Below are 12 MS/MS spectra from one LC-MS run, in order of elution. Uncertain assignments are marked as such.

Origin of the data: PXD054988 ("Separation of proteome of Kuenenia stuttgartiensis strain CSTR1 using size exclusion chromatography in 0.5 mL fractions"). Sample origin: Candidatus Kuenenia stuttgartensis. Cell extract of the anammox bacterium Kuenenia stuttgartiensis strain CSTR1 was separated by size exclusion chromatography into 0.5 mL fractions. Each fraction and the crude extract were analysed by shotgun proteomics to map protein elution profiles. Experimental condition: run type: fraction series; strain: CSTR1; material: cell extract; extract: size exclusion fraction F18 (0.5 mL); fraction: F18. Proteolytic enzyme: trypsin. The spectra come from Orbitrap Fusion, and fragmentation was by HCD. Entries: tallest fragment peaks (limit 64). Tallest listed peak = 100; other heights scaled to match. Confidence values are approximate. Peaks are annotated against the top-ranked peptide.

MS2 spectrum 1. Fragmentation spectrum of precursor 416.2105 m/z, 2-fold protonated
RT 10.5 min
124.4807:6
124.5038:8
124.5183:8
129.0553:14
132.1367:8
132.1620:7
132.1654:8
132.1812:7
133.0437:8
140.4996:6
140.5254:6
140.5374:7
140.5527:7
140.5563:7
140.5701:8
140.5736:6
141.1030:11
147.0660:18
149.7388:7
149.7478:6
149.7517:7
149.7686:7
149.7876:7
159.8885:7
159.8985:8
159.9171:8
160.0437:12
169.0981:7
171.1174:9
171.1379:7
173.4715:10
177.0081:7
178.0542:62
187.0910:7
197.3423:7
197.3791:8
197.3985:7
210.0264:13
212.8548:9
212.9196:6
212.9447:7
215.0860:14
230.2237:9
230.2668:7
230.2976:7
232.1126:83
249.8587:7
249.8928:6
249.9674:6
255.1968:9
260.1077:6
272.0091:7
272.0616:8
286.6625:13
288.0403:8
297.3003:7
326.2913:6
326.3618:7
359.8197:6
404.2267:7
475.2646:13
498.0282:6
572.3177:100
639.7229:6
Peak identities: 404.2267: y3; 475.2646: y4; 572.3177: y5; 286.6625: y5 2+; 260.1077: b2; 133.0437: a1; 232.1126: a2
Proposed sequence: C(+57.02)VPAQTR
Probability correct: 80%

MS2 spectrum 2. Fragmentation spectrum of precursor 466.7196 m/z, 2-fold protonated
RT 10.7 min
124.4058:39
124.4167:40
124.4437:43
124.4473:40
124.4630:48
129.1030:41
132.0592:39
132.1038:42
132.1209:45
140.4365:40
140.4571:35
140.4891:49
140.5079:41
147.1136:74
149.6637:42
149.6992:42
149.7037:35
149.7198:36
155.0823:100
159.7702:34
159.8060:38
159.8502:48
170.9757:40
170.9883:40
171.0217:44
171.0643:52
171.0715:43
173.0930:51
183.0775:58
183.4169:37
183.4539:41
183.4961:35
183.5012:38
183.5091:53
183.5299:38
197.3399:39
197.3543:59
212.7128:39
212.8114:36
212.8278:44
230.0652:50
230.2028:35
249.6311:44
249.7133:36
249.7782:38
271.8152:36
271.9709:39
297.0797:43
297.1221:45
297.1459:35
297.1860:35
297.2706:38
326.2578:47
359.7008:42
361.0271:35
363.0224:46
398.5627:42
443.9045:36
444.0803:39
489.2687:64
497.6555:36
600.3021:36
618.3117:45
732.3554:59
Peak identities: 147.1136: y1; 489.2687: y4; 618.3117: y5; 732.3554: y6; 129.1030: y1-H2O; 600.3021: y5-H2O; 183.0775: b2-H2O; 297.1221: b3-H2O; 173.0930: a2
Proposed sequence: EANEDNIK
Probability correct: 98%
Chemical formula: C37H61N11O17
Precursor error: -0.0 ppm

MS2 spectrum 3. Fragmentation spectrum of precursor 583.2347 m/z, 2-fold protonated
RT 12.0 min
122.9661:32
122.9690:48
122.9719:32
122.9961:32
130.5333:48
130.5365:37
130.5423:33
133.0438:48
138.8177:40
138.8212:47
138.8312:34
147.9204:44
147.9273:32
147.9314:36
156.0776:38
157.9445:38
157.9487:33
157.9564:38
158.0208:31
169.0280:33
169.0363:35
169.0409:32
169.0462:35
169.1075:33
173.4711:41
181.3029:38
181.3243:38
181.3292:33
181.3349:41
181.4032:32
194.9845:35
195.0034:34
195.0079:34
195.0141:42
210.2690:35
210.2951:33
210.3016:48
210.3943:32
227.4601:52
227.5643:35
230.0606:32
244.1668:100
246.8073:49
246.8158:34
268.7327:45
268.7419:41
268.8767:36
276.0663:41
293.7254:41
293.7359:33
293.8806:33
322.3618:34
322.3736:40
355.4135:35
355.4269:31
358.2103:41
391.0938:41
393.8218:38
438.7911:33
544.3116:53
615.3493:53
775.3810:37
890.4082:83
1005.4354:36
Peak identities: 244.1668: y2; 358.2103: y3; 544.3116: y5; 615.3493: y6; 775.3810: y7; 890.4082: y8; 1005.4354: y9; 276.0663: b2; 391.0938: b3; 133.0438: a1
Proposed sequence: C(+57.02)DDC(+57.02)ASVNPK
Probability correct: 99%
Chemical formula: C44H72N14O19S2
Precursor error: +0.8 ppm

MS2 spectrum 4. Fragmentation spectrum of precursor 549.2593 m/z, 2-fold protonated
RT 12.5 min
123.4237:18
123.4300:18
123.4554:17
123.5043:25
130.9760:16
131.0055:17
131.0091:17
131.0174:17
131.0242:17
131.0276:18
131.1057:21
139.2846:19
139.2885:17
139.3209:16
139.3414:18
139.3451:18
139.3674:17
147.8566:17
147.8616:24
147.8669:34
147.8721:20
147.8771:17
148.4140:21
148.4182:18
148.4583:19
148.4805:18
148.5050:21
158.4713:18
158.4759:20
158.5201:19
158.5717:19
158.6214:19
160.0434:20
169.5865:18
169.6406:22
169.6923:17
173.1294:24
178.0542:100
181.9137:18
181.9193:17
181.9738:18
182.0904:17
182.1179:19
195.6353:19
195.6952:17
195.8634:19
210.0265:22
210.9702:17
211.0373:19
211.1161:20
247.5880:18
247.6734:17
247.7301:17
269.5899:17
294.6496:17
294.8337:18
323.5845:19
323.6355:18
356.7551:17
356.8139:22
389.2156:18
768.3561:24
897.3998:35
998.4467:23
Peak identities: 389.2156: y4; 768.3561: y7; 897.3998: y8; 998.4467: y9; 173.1294: a2
Proposed sequence: VTETYDAGNK
Probability correct: 90%
Chemical formula: C46H72N12O19
Precursor error: +0.3 ppm

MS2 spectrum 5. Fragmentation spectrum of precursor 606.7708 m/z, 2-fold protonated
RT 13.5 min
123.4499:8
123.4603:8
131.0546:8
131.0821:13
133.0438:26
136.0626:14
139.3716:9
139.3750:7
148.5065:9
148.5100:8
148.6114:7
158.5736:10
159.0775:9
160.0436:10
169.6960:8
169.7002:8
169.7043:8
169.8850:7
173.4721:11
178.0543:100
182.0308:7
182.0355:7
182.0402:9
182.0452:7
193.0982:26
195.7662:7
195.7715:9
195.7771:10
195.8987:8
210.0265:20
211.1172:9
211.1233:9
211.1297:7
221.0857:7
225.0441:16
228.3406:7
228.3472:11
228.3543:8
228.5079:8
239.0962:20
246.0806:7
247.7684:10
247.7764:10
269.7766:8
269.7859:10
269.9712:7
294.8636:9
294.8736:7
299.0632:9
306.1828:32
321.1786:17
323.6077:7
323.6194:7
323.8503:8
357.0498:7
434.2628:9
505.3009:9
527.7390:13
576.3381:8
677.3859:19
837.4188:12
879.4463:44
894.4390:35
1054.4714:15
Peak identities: 321.1786: y3; 434.2628: y4; 505.3009: y5; 576.3381: y6; 677.3859: y7; 837.4188: y8; 894.4390: y9; 1054.4714: y10; 527.7390: y10 2+; 159.0775: b2; 131.0821: a2; 133.0438: Imm-C(cam)
Proposed sequence: SAC(+57.02)GC(+57.02)TAALSSK
Probability correct: 99%
Chemical formula: C46H81N15O19S2
Precursor error: -0.3 ppm

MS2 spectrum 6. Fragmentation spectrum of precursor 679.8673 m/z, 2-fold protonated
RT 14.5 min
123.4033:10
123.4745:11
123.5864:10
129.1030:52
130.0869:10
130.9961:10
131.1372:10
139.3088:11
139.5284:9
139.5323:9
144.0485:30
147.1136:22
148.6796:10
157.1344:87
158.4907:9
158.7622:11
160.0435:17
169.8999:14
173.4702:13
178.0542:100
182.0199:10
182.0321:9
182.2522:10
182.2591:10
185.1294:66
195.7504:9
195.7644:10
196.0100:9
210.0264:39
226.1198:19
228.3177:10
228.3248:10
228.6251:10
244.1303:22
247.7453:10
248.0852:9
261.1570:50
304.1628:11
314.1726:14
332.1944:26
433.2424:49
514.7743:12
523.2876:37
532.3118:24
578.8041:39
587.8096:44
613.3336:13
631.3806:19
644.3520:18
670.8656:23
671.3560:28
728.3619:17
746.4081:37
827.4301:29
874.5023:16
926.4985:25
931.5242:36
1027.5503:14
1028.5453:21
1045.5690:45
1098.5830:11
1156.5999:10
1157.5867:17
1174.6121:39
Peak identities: 147.1136: y1; 261.1570: y2; 332.1944: y3; 433.2424: y4; 532.3118: y5; 631.3806: y6; 746.4081: y7; 874.5023: y8; 931.5242: y9; 1045.5690: y10; 523.2876: y10 2+; 1174.6121: y11; 587.8096: y11 2+; 644.3520: y12 2+; 185.1294: b2; 314.1726: b3; 613.3336: b6; 728.3619: b7; 827.4301: b8; 926.4985: b9; 1027.5503: b10; 1098.5830: b11; 129.1030: y1-H2O; 130.0869: y1-NH3; 244.1303: y2-NH3; 1028.5453: y10-NH3; 514.7743: y10-NH3 2+; 1156.5999: y11-H2O; 1157.5867: y11-NH3; 578.8041: y11-H2O 2+; 157.1344: a2; 670.8656: precursor-H2O 2+; 671.3560: precursor-NH3 2+
Proposed sequence: ALENGKDVVTANK
Probability correct: 99%
Chemical formula: C57H99N17O21
Precursor error: -0.1 ppm

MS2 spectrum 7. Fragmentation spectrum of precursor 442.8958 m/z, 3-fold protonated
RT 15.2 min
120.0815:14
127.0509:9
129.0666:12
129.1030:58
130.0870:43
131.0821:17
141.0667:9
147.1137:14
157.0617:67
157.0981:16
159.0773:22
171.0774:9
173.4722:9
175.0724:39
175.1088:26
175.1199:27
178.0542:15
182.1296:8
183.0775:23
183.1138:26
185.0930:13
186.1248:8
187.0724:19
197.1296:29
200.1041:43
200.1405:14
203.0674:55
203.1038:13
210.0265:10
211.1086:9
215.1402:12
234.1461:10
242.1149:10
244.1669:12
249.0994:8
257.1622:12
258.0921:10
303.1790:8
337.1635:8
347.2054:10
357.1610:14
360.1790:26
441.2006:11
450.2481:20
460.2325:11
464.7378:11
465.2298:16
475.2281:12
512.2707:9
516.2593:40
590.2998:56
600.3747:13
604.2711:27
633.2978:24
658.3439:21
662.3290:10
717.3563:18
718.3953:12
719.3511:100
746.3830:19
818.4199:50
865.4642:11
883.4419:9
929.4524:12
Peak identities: 147.1137: y1; 234.1461: y2; 590.2998: y5; 718.3953: y6; 865.4642: y7; 512.2707: y9 2+; 203.1038: b2; 129.1030: y1-H2O; 130.0870: y1-NH3; 185.0930: b2-H2O; 175.1088: a2; 120.0815: Imm-F
Proposed sequence: TTTSAFKPC(+57.02)VSK
Probability correct: 99%
Chemical formula: C57H95N15O19S
Precursor error: +0.5 ppm

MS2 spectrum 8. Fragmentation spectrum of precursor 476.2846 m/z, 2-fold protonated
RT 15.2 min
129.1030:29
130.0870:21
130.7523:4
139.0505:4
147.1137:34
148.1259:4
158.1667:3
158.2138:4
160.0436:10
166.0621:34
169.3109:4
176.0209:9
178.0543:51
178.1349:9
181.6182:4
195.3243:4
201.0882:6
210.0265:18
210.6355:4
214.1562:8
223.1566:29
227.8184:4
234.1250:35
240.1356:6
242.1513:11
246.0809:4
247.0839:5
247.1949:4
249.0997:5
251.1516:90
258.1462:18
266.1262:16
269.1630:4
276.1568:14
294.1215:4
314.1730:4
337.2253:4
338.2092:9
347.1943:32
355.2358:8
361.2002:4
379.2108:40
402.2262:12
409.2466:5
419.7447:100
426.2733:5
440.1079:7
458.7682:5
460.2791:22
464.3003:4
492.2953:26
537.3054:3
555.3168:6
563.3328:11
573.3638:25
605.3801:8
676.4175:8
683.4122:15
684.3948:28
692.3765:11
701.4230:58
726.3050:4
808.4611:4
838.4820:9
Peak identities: 147.1137: y1; 276.1568: y2; 347.1943: y3; 460.2791: y4; 573.3638: y5; 701.4230: y6; 838.4820: y7; 419.7447: y7 2+; 251.1516: b2; 379.2108: b3; 492.2953: b4; 605.3801: b5; 676.4175: b6; 129.1030: y1-H2O; 130.0870: y1-NH3; 258.1462: y2-H2O; 683.4122: y6-H2O; 684.3948: y6-NH3; 361.2002: b3-H2O; 223.1566: a2; 464.3003: a4; 201.0882: internal AE; 214.1562: internal QI-CO; 242.1513: internal QI; 266.1262: internal HQ; 314.1730: internal IAE; 355.2358: internal QII; 426.2733: internal QIIA
Proposed sequence: LHQIIAEK
Probability correct: 99%
Chemical formula: C43H74N12O12
Precursor error: -0.3 ppm

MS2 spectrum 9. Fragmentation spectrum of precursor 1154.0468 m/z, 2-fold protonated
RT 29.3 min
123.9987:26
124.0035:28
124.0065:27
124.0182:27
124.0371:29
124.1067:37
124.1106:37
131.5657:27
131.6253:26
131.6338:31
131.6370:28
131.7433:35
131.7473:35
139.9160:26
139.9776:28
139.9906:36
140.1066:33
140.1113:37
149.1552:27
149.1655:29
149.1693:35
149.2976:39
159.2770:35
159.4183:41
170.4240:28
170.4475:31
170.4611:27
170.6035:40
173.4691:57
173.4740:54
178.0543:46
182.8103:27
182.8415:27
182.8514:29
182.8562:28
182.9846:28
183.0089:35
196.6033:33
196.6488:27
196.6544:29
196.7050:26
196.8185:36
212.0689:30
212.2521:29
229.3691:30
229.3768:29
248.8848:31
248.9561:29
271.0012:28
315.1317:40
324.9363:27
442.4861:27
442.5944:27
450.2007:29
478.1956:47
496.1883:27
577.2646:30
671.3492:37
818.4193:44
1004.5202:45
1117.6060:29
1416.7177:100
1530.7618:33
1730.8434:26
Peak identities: 671.3492: y6; 818.4193: y7; 1004.5202: y9; 1117.6060: y10; 1416.7177: y13; 1530.7618: y14; 1730.8434: y16; 315.1317: b3; 478.1956: b4; 577.2646: b5; 450.2007: a4
Proposed sequence: AENYVAENPSDLSVFGLDNPR
Probability correct: 90%
Chemical formula: C100H151N27O36
Precursor error: -1.1 ppm

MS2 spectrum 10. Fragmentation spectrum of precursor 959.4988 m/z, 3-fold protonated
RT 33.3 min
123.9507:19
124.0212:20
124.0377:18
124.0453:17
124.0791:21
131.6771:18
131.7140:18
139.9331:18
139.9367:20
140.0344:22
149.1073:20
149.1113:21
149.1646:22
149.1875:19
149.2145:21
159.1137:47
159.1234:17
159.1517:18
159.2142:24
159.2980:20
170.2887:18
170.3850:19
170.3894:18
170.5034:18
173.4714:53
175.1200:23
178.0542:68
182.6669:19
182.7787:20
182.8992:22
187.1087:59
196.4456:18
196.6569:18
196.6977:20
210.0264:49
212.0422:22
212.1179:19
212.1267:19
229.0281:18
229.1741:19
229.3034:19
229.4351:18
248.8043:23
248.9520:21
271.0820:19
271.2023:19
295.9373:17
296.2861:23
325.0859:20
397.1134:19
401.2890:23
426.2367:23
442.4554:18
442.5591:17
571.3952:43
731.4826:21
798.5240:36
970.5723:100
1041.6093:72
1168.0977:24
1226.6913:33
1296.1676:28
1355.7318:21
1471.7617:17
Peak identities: 175.1200: y1; 401.2890: y3; 571.3952: y5; 798.5240: y7; 970.5723: y9; 1041.6093: y10; 1226.6913: y12; 1355.7318: y13; 1296.1676: y24 2+; 187.1087: b2; 426.2367: b5-H2O; 159.1137: a2
Proposed sequence: SVVTGVEMFNKTLDEGQAGDNLGLLLR
Probability correct: 90%
Chemical formula: C124H206N34O42S
Precursor error: -0.1 ppm

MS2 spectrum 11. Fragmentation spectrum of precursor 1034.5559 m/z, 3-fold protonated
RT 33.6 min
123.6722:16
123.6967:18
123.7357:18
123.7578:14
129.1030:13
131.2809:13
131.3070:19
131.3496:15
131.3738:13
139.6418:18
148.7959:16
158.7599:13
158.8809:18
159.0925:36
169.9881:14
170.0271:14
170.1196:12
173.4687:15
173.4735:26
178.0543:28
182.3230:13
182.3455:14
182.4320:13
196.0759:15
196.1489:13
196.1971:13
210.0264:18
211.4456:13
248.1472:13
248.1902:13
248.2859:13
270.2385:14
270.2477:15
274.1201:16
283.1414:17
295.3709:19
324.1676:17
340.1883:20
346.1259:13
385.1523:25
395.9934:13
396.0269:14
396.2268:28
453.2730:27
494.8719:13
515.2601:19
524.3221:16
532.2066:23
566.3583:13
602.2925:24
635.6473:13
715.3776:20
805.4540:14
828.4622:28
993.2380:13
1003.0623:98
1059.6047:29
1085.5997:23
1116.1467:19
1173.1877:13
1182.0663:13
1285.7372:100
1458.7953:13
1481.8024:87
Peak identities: 515.2601: y4; 602.2925: y5; 715.3776: y6; 828.4622: y7; 1085.5997: y10; 1481.8024: y14; 805.4540: y15 2+; 1003.0623: y19 2+; 1059.6047: y20 2+; 1116.1467: y21 2+; 1285.7372: y24 2+; 274.1201: b2; 532.2066: b4; 385.1523: b3-H2O; 283.1414: internal PNA; 340.1883: internal PEL; 346.1259: internal SEE; 396.2268: internal LPNA; 453.2730: internal PELL; 524.3221: internal PNALK; 566.3583: internal PELLL; 159.0925: Imm-W
Proposed sequence: WSEEPELLLPNALKPAEVSGIILSPENR
Probability correct: 90%
Chemical formula: C140H225N35O44
Precursor error: +0.5 ppm

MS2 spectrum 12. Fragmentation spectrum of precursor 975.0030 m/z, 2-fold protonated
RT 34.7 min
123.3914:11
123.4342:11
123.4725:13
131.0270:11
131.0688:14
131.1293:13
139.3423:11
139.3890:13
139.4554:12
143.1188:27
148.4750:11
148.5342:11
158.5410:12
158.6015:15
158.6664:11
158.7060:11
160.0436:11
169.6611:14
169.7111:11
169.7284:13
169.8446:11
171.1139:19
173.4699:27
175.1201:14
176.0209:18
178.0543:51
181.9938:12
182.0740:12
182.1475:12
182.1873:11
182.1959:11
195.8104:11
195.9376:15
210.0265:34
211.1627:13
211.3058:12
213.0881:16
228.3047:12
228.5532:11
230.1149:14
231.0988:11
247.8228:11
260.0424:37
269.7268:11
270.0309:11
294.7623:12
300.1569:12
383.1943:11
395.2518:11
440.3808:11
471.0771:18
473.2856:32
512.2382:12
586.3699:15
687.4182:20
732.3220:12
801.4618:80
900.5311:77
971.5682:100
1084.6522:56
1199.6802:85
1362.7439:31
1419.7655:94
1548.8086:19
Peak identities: 175.1201: y1; 473.2856: y4; 586.3699: y5; 687.4182: y6; 801.4618: y7; 900.5311: y8; 971.5682: y9; 1084.6522: y10; 1199.6802: y11; 1362.7439: y12; 1419.7655: y13; 1548.8086: y14; 171.1139: b2; 300.1569: b3; 383.1943: b4-H2O; 512.2382: b5-H2O; 732.3220: b7-H2O; 143.1188: a2; 213.0881: internal ET-H2O; 231.0988: internal ET
Proposed sequence: GIETEGYDLAVNTINALR
Probability correct: 99%
Chemical formula: C84H137N23O30
Precursor error: +0.7 ppm